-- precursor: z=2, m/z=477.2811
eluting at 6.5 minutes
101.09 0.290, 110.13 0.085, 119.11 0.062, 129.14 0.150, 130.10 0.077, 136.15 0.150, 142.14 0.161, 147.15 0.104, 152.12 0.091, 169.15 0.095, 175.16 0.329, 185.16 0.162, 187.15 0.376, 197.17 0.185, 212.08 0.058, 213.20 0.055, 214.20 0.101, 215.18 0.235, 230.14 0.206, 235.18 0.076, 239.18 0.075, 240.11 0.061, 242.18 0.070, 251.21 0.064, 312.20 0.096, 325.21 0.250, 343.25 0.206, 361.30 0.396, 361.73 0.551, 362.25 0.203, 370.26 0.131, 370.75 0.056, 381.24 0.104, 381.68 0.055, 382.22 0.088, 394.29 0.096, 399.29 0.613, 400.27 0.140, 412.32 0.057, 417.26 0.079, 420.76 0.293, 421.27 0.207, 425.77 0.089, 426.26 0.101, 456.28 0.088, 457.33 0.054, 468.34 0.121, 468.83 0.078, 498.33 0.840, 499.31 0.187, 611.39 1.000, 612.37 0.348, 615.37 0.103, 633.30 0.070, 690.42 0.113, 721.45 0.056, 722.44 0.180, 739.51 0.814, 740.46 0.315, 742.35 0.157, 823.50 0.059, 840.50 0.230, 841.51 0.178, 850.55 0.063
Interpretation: LTQLVSHR
Estimated confidence: 0.99
Next best: none
PTMs: none
Explained intensity: 60%
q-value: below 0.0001
Source protein: Chromosome segregation ATPase-like protein (Nmar_0754, A9A4G1)
Species: Nitrosopumilus maritimus
Measured neutral mass: 952.548 Da
Peak annotations:
101.09 0.290 none, 110.13 0.085 Imm-H, 119.11 0.062 none, 129.14 0.150 none, 130.10 0.077 none, 136.15 0.150 none, 142.14 0.161 none, 147.15 0.104 none, 152.12 0.091 none, 169.15 0.095 none, 175.16 0.329 y1, 185.16 0.162 none, 187.15 0.376 a2, 197.17 0.185 b2-H2O, 212.08 0.058 none, 213.20 0.055 none, 214.20 0.101 none, 215.18 0.235 b2, 230.14 0.206 none, 235.18 0.076 none, 239.18 0.075 none, 240.11 0.061 none, 242.18 0.070 none, 251.21 0.064 none, 312.20 0.096 y2, 325.21 0.250 b3-H2O, 343.25 0.206 b3, 361.30 0.396 none, 361.73 0.551 none, 362.25 0.203 none, 370.26 0.131 y6²⁺, 370.75 0.056 none, 381.24 0.104 y3-H2O, 381.68 0.055 none, 382.22 0.088 none, 394.29 0.096 none, 399.29 0.613 y3, 400.27 0.140 y3 iso1, 412.32 0.057 none, 417.26 0.079 none, 420.76 0.293 y7²⁺, 421.27 0.207 none, 425.77 0.089 none, 426.26 0.101 none, 456.28 0.088 b4, 457.33 0.054 none, 468.34 0.121 precursor-H2O²⁺, 468.83 0.078 none, 498.33 0.840 y4, 499.31 0.187 y4 iso1, 611.39 1.000 y5, 612.37 0.348 y5 iso1, 615.37 0.103 none, 633.30 0.070 none, 690.42 0.113 none, 721.45 0.056 y6-H2O, 722.44 0.180 y6-NH3, 739.51 0.814 y6, 740.46 0.315 y6 iso1, 742.35 0.157 none, 823.50 0.059 y7-NH3, 840.50 0.230 y7, 841.51 0.178 none, 850.55 0.063 none

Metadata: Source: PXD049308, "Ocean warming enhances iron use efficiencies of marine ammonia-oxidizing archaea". Species sampled: Nitrosopumilus maritimus SCM1. Recorded for this sample: strain: SCM1; material: whole cells; medium: trace metal clean medium with 1 mM ammonia. Digestion of the proteins employed trypsin. The mass spectrometer used for acquisition was Orbitrap Fusion. Fragment m/z values are accurate only to about 0.5.